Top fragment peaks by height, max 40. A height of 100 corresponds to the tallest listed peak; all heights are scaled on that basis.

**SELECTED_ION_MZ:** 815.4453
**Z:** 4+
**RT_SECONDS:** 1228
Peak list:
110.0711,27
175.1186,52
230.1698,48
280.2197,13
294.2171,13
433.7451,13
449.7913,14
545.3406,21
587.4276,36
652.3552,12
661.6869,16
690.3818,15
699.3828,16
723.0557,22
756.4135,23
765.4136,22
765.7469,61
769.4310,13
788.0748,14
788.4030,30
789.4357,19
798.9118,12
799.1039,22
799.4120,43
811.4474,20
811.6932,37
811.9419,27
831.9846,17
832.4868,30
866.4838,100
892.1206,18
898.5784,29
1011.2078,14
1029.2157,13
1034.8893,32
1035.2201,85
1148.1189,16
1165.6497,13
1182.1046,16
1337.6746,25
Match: unidentified
Precursor neutral mass: 3257.752 Da

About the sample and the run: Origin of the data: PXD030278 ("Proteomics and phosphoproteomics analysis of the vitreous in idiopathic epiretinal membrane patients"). Organism of origin: Homo sapiens. Conditions of this sample: material: vitreous humor. Peptides were produced with trypsin as the protease. Spectra were acquired by HCD fragmentation; the instrument was Orbitrap Exploris 480.